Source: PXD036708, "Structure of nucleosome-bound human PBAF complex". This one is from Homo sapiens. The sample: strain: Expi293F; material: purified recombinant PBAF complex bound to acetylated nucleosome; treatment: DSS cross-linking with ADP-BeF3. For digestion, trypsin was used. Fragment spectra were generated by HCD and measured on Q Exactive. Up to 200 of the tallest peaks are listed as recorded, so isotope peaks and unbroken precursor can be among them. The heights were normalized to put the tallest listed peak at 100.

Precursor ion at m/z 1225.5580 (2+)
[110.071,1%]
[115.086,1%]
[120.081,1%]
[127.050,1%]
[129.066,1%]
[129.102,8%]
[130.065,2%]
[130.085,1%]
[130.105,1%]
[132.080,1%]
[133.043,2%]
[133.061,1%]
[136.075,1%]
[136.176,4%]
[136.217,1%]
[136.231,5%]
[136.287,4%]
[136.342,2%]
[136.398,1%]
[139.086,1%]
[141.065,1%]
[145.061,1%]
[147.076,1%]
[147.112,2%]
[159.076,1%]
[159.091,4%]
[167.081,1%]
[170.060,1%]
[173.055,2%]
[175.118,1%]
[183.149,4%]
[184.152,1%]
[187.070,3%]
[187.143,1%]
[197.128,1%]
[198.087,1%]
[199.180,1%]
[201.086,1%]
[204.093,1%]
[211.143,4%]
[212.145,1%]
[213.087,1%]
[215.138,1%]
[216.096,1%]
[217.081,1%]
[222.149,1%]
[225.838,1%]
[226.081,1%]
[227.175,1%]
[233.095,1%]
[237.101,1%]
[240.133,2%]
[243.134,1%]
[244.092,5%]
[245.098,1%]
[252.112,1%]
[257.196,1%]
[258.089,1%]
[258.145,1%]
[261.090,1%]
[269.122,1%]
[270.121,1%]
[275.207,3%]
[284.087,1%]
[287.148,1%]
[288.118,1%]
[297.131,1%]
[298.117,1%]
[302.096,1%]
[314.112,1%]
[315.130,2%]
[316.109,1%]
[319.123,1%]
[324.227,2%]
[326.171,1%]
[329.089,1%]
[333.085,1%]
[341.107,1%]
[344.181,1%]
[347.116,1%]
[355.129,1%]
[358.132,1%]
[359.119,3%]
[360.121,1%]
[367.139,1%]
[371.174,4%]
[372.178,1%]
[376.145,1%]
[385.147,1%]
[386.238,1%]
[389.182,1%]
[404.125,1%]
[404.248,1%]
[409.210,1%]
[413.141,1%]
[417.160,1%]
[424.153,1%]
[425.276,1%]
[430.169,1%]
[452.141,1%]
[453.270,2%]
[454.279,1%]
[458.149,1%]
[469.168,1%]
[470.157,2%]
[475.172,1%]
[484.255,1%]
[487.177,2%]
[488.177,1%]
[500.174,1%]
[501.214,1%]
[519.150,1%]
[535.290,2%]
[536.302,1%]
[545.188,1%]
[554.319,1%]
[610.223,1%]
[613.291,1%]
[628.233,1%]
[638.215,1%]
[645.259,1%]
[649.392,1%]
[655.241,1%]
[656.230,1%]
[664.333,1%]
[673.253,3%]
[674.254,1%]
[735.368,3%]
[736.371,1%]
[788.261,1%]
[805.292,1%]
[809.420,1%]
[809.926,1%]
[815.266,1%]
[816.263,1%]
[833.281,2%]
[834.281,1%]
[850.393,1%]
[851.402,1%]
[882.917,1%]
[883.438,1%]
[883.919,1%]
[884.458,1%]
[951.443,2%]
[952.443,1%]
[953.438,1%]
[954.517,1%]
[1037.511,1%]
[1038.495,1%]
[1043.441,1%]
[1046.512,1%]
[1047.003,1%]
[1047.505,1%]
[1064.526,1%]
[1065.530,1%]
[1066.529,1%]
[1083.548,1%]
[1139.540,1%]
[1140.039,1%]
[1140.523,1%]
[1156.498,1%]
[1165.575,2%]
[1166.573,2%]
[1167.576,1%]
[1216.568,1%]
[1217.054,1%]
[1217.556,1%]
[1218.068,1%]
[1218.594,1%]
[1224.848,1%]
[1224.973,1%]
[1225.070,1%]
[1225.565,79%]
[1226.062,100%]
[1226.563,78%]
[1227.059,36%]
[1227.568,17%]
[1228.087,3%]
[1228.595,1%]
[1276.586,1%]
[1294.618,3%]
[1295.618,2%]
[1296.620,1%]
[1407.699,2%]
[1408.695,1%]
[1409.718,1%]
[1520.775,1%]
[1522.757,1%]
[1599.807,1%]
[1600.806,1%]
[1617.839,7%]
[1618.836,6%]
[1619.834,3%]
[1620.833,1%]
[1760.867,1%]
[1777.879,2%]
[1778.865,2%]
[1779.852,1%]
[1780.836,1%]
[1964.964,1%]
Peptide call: GDADQWC(cam)PLLETLTDAEMEKK, almost certain
Mods: carbamidomethylation on C7
Molecular formula: C104H164N26O38S2
Calculated monoisotopic mass: 2449.1141 Da
Precursor mass error: -5.2 ppm
Backbone bonds with an ion: 19 of 20
From protein: SWI/SNF-related matrix-associated actin-dependent regulator of chromatin subfamily B member 1 (SMARCB1, Q12824)
Location: 344-364
Precursor neutral mass: 2449.101 Da
Peptide ends: one end was not made by the enzyme
Peak labels: 147.112 [y1] | 275.207 [y2] | 404.248 [y3] | 535.290 [y4] | 664.333 [y5] | 735.368 [y6] | 850.393 [y7] | 951.443 [y8] | 1064.526 [y9] | 1165.575 [y10] | 1294.618 [y11] | 1407.699 [y12] | 1520.775 [y13] | 1617.839 [y14] | 809.420 [y14++] | 1777.879 [y15] | 1046.512 [y17++] | 1139.540 [y19++] | 173.055 [b2] | 244.092 [b3] | 359.119 [b4] | 487.177 [b5] | 673.253 [b6] | 833.281 [b7] | 1156.498 [b10] | 129.102 [y1-H2O] | 130.085 [y1-NH3] | 257.196 [y2-H2O] | 386.238 [y3-H2O] | 226.081 [b3-H2O] | 341.107 [b4-H2O] | 469.168 [b5-H2O] | 655.241 [b6-H2O] | 656.230 [b6-NH3] | 816.263 [b7-NH3] | 145.061 [a2] | 216.096 [a3] | 645.259 [a6] | 805.292 [a7] | 1217.054 [parent-NH3++] | 1225.565 [parent++] | 159.076 [DA-CO internal] | 183.149 [PL-CO internal] | 187.070 [DA internal] | 187.143 [TL-CO internal] | 197.128 [TL-H2O internal] | 199.180 [LL-CO internal] | 201.086 [AE internal] | 211.143 [PL internal] | 215.138 [TL internal] | 217.081 [TD internal] | 227.175 [LL internal] | 233.095 [EM-CO internal] | 240.133 [EK-H2O internal] | 243.134 [LE internal] | 258.089 [C(cam)P internal] | 258.145 [EK internal] | 261.090 [EM internal] | 288.118 [TDA internal] | 302.096 [DAD internal] | 315.130 [ADQ internal] | 319.123 [WC(cam)-CO internal] | 324.227 [PLL internal] | 326.171 [LET-H2O internal] | 344.181 [LET internal] | 347.116 [WC(cam) internal] | 371.174 [C(cam)PL internal] | 389.182 [MEK internal] | 417.160 [TDAE internal] | 430.169 [DQW internal] | 453.270 [PLLE internal] | 475.172 [QWC(cam) internal] | 484.255 [C(cam)PLL internal] | 554.319 [PLLET internal] | 133.043 [imm C(cam)] | 159.091 [imm W] | 130.105 [y1-H2O isotope] | 184.152 [PL-CO internal isotope] | 212.145 [PL internal isotope] | 245.098 [b3 isotope] | 360.121 [b4 isotope] | 372.178 [C(cam)PL internal isotope] | 488.177 [b5 isotope] | 674.254 [b6 isotope] | 736.371 [y6 isotope] | 809.926 [y14++ isotope] | 834.281 [b7 isotope] | 851.402 [y7 isotope] | 952.443 [y8 isotope] | 953.438 [y8 2nd isotope] | 1065.530 [y9 isotope] | 1066.529 [y9 2nd isotope] | 1140.039 [y19++ isotope] | 1166.573 [y10 isotope] | 1167.576 [y10 2nd isotope] | 1217.556 [parent-NH3++ isotope] | 1218.068 [parent-NH3++ 2nd isotope] | 1226.062 [parent++ isotope] | 1226.563 [parent++ 2nd isotope] | 1227.059 [parent++ 3rd isotope] | 1295.618 [y11 isotope] | 1296.620 [y11 2nd isotope] | 1408.695 [y12 isotope] | 1618.836 [y14 isotope] | 1619.834 [y14 2nd isotope] | 1620.833 [y14 3rd isotope]